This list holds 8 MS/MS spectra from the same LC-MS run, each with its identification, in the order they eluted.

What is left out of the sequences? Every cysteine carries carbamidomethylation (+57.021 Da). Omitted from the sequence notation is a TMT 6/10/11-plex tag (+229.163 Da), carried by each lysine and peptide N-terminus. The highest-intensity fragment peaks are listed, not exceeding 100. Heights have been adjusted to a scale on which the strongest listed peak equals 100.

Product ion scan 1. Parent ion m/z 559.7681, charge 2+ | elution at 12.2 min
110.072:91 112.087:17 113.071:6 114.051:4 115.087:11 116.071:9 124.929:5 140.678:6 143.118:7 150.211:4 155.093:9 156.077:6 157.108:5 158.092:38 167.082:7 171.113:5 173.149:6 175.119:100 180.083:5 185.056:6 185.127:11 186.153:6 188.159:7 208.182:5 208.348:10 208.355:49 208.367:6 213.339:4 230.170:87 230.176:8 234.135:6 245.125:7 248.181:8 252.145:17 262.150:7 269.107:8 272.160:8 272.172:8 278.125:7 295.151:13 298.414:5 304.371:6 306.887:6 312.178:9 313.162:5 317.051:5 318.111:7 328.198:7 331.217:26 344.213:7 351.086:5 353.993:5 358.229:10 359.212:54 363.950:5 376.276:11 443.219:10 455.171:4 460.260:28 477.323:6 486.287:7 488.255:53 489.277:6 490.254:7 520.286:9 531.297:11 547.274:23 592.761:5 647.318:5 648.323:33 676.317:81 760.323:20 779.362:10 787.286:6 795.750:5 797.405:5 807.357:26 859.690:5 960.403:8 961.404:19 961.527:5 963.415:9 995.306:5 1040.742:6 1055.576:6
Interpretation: EMGEMHR [0.99]
Backbone bonds with an ion: 6 of 6; Taxon: Homo sapiens; Neutral mass: 1117.522 Da
Peak labels: 110.072 is immonium H, 112.087 is immonium R-NH3, 157.108 is y1-H2O, 158.092 is y1-NH3, 175.119 is y1, 230.170 is tag ion, 269.107 is internal MH, 295.151 is y2-NH3, 312.178 is y2, 318.111 is internal MGE, 331.217 is a1, 359.212 is b1, 443.219 is y3, 455.171 is internal GEMH, 490.254 is b2, 547.274 is b3, 648.323 is a4, 676.317 is b4, 760.323 is y6, 779.362 is a5, 807.357 is b5

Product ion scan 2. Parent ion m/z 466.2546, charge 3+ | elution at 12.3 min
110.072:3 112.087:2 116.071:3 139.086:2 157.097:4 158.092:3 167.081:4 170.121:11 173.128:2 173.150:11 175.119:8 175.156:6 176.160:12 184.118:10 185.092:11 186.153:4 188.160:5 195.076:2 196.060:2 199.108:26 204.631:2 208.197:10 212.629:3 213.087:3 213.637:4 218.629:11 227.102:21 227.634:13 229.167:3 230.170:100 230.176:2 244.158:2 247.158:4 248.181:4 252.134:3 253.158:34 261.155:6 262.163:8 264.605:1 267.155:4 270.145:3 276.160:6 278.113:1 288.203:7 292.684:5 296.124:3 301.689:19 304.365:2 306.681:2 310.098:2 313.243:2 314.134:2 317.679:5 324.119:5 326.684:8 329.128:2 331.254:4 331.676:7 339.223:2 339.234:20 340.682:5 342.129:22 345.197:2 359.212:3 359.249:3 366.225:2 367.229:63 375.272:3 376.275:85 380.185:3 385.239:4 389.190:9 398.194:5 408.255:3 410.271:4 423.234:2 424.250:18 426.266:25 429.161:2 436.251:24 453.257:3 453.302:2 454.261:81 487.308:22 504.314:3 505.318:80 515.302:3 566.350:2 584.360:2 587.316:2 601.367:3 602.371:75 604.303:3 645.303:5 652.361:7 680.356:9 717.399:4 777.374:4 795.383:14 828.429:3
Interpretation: HSPEDPEK [0.99]
Backbone bonds with an ion: 7 of 7; Taxon: Homo sapiens; Neutral mass: 1395.742 Da
Peak labels: 110.072 is immonium H, 157.097 is internal SP-CO, 167.081 is internal SP-H2O, 184.118 is b1++, 185.092 is internal SP, 199.108 is internal PE-CO, 213.087 is internal DP, 218.629 is b2-H2O++, 227.102 is internal PE, 227.634 is b2++, 230.170 is tag ion, 244.158 is y2-H2O++, 267.155 is b3-H2O++, 276.160 is b3++, 292.684 is y3-H2O++, 296.124 is internal SPE-H2O, 301.689 is y3++, 314.134 is internal SPE, 324.119 is internal PED-H2O, 331.676 is b4-H2O++, 339.234 is a1, 340.682 is b4++, 342.129 is internal PED, 359.249 is y1-NH3, 367.229 is b1, 376.275 is y1, 389.190 is b5-H2O++, 398.194 is b5++, 426.266 is a2, 429.161 is internal SPED, 436.251 is b2-H2O, 454.261 is b2, 487.308 is y2-H2O, 505.318 is y2, 584.360 is y3-H2O, 602.371 is y3, 652.361 is a4, 680.356 is b4, 717.399 is y4, 777.374 is b5-H2O, 795.383 is b5, 828.429 is y5-H2O

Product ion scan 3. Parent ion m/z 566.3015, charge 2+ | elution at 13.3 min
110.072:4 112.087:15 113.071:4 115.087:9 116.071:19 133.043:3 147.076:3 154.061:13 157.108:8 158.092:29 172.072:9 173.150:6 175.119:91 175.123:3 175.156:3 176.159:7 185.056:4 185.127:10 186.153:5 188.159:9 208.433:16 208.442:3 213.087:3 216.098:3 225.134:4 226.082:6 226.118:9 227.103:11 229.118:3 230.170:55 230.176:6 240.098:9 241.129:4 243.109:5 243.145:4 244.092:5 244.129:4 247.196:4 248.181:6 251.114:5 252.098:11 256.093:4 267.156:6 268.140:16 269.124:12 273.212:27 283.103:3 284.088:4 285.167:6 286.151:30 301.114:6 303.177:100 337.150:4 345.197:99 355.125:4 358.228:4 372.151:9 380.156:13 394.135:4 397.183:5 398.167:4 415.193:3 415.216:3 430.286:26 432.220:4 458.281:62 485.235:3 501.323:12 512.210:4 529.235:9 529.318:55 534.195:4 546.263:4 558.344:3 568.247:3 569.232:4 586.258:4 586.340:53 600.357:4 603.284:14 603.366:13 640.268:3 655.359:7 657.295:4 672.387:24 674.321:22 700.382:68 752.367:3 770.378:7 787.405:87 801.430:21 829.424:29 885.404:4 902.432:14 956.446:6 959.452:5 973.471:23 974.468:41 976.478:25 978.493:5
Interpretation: DLAGNEQR [0.99]
Backbone bonds with an ion: 7 of 7; Taxon: Homo sapiens; Neutral mass: 1130.588 Da
Peak labels: 112.087 is immonium R-NH3, 157.108 is y1-H2O, 158.092 is y1-NH3, 172.072 is internal GN, 175.119 is y1, 185.127 is internal LA, 216.098 is internal NE-CO, 226.082 is internal NE-H2O, 230.170 is tag ion, 243.109 is internal AGN, 244.092 is internal NE, 283.103 is internal GNE-H2O, 285.167 is y2-H2O, 286.151 is y2-NH3, 301.114 is internal GNE, 303.177 is y2, 345.197 is b1, 372.151 is internal NEQ, 415.193 is y3-NH3, 430.286 is a2, 432.220 is y3, 458.281 is b2, 501.323 is a3, 529.235 is y4-NH3, 529.318 is b3, 546.263 is y4, 558.344 is a4, 586.258 is y5-NH3, 586.340 is b4, 603.284 is y5, 657.295 is y6-NH3, 672.387 is a5, 674.321 is y6, 700.382 is b5, 770.378 is y7-NH3, 787.405 is y7, 801.430 is a6, 829.424 is b6

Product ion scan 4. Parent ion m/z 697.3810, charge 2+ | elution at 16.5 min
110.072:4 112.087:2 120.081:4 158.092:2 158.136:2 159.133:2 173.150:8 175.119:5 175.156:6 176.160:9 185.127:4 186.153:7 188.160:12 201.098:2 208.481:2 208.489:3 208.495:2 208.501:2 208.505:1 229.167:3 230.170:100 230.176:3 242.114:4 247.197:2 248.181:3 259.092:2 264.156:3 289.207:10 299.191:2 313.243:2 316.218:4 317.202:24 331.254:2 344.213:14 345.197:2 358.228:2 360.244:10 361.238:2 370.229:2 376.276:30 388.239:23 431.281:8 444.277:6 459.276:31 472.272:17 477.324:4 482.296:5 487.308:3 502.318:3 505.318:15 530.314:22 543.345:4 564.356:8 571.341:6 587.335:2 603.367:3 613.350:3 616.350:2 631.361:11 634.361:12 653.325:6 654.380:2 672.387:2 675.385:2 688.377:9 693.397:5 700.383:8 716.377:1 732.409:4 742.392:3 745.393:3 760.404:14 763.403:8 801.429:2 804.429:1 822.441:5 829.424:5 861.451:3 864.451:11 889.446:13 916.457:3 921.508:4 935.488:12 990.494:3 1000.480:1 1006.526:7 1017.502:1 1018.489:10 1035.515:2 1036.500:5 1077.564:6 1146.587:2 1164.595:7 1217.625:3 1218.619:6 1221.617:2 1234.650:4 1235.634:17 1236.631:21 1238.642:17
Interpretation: SAAATEEEK [0.99]
Backbone bonds with an ion: 8 of 8; Taxon: Homo sapiens; Neutral mass: 1392.747 Da
Peak labels: 230.170 is tag ion, 259.092 is internal EE, 289.207 is a1, 317.202 is b1, 360.244 is a2, 370.229 is b2-H2O, 376.276 is y1, 388.239 is b2, 431.281 is a3, 459.276 is b3, 487.308 is y2-H2O, 502.318 is a4, 505.318 is y2, 530.314 is b4, 603.367 is a5, 613.350 is b5-H2O, 616.350 is y3-H2O, 631.361 is b5, 634.361 is y3, 688.377 is precursor-H2O++, 732.409 is a6, 742.392 is b6-H2O, 745.393 is y4-H2O, 760.404 is b6, 763.403 is y4, 861.451 is a7, 864.451 is y5, 889.446 is b7, 935.488 is y6, 990.494 is a8, 1000.480 is b8-H2O, 1006.526 is y7, 1018.489 is b8, 1077.564 is y8

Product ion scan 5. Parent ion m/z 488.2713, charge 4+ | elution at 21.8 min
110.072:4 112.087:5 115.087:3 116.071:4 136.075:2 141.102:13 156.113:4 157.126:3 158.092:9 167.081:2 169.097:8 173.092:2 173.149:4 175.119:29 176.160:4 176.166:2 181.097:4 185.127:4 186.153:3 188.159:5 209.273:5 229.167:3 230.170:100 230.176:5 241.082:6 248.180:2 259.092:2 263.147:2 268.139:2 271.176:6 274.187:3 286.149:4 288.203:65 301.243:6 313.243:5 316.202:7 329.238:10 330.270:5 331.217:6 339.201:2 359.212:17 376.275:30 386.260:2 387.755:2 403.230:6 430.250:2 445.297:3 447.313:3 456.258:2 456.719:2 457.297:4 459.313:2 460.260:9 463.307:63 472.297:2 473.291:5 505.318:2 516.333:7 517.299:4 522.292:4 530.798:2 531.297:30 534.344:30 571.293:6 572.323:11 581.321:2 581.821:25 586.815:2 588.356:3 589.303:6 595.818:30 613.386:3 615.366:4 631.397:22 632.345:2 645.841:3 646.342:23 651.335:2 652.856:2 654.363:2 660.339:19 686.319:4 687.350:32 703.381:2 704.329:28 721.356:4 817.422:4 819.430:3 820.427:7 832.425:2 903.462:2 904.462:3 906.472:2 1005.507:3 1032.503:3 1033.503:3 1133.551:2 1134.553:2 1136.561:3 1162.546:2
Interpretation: EETDKEEPASK [0.99]
Backbone bonds with an ion: 9 of 10; Taxon: Homo sapiens; Neutral mass: 1949.056 Da
Peak labels: 230.170 is tag ion, 316.202 is y4++, 331.217 is a1, 359.212 is b1, 376.275 is y1, 445.297 is y2-H2O, 460.260 is a2, 463.307 is y2, 516.333 is y3-H2O, 522.292 is b5-H2O++, 531.297 is b5++, 534.344 is y3, 571.293 is b3-H2O, 586.815 is b6-H2O++, 589.303 is b3, 595.818 is b6++, 613.386 is y4-H2O, 615.366 is y7-NH3++, 631.397 is y4, 651.335 is b7-H2O++, 660.339 is b7++, 686.319 is b4-H2O, 703.381 is internal ETDK, 704.329 is b4

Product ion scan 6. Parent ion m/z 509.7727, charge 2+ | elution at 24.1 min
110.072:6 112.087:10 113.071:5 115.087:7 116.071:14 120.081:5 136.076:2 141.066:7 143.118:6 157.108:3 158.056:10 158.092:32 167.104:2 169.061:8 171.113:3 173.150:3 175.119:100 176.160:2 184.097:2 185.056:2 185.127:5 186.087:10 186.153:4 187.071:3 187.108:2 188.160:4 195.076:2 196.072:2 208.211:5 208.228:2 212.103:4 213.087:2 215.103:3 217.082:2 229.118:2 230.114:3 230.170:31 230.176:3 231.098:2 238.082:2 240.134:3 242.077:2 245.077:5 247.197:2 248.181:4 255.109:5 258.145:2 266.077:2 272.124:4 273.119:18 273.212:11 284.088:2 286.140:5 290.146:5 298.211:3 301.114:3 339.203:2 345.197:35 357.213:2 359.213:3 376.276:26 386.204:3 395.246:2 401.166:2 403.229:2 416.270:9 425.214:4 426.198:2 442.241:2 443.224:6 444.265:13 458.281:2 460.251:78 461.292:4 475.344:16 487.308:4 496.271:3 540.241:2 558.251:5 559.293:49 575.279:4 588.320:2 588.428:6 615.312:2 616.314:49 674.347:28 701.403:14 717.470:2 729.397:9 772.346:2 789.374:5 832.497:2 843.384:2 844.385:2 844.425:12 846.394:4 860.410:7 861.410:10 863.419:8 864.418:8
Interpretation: DVDGLDR [0.99]
Backbone bonds with an ion: 6 of 6; Taxon: Homo sapiens; Neutral mass: 1017.531 Da
Peak labels: 112.087 is immonium R-NH3, 143.118 is internal GL-CO, 157.108 is y1-H2O, 158.092 is y1-NH3, 171.113 is internal GL, 175.119 is y1, 187.108 is internal VD-CO, 215.103 is internal VD, 229.118 is internal LD, 230.170 is tag ion, 272.124 is internal VDG, 273.119 is y2-NH3, 286.140 is internal DGL, 290.146 is y2, 345.197 is b1, 386.204 is y3-NH3, 401.166 is internal DGLD, 403.229 is y3, 416.270 is a2, 442.241 is y4-H2O, 443.224 is y4-NH3, 444.265 is b2, 460.251 is y4, 558.251 is y5-NH3, 559.293 is b3, 575.279 is y5, 588.320 is a4, 616.314 is b4, 674.347 is y6, 701.403 is a5, 729.397 is b5, 844.425 is b6

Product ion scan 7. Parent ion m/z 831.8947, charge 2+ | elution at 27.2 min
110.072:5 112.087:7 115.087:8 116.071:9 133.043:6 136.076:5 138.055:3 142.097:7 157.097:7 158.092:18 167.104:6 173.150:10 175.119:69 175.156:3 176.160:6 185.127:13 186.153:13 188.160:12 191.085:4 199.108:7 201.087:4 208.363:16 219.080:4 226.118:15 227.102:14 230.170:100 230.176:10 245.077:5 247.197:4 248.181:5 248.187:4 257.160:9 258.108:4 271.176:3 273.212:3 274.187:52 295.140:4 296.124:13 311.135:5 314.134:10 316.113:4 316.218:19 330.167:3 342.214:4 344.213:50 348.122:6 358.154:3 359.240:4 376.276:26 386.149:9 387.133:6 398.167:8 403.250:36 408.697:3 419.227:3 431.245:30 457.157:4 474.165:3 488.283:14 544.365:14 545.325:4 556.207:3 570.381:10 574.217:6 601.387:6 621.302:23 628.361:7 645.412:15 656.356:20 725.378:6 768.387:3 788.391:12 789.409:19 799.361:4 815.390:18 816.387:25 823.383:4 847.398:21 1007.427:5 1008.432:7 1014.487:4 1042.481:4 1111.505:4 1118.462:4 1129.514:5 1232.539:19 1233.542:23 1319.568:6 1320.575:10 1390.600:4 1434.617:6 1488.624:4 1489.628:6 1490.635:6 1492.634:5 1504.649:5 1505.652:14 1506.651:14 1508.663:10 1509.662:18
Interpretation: NSPQCPESMEVR [0.99]
Backbone bonds with an ion: 8 of 11; Taxon: Homo sapiens; Neutral mass: 1661.775 Da
Peak labels: 112.087 is immonium R-NH3, 133.043 is immonium C(cam), 158.092 is y1-NH3, 175.119 is y1, 230.170 is tag ion, 257.160 is y2-NH3, 274.187 is y2, 296.124 is internal PES-H2O, 314.134 is internal PES, 316.218 is a1, 344.213 is b1, 348.122 is internal ESM, 386.149 is internal PQC, 387.133 is internal CPE, 403.250 is a2, 431.245 is b2, 474.165 is internal CPES, 574.217 is internal PESME, 621.302 is y5, 628.361 is a4, 656.356 is b4, 788.391 is a5, 799.361 is b5-NH3, 816.387 is b5, 823.383 is precursor-NH3++, 847.398 is y7, 1007.427 is y8, 1014.487 is a7, 1042.481 is b7, 1111.505 is b8-H2O, 1118.462 is y9-NH3, 1129.514 is b8, 1232.539 is y10, 1233.542 is y10 13C, 1319.568 is y11, 1320.575 is y11 13C

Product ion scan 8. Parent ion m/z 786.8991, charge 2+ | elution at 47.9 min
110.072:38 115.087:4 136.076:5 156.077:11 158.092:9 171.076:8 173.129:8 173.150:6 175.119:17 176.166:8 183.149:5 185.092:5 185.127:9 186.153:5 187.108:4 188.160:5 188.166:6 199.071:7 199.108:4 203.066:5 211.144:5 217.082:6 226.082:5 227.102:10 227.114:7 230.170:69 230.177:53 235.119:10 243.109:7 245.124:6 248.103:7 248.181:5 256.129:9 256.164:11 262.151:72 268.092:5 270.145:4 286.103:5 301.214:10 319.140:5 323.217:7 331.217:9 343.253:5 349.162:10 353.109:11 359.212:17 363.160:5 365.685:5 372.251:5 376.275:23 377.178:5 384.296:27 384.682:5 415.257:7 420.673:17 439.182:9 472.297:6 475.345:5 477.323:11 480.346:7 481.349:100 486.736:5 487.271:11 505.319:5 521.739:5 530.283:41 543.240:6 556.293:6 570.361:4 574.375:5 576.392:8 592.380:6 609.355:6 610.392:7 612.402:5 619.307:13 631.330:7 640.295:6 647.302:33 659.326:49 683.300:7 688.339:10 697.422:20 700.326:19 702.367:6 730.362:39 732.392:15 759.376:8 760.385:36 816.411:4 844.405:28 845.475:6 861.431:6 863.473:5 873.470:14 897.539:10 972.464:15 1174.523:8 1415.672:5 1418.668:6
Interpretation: EQCLLPPEDSR [0.99]
Backbone bonds with an ion: 8 of 10; Taxon: Homo sapiens; Neutral mass: 1571.784 Da
Peak labels: 158.092 is y1-NH3, 175.119 is y1, 230.170 is tag ion, 245.124 is y2-NH3, 262.151 is y2, 331.217 is a1, 359.212 is b1, 377.178 is y3, 439.182 is internal PPED, 487.271 is b2, 619.307 is a3, 647.302 is b3, 683.300 is y6-NH3, 700.326 is y6, 732.392 is a4, 760.385 is b4, 845.475 is a5, 873.470 is b5

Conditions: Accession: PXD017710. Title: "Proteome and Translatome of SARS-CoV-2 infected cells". Species sampled: Homo sapiens. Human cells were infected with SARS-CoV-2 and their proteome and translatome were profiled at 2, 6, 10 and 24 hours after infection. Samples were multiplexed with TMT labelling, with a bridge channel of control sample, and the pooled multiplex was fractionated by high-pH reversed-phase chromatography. Cleaved with trypsin. Fragmentation was carried out by HCD, with Q Exactive HF as the instrument.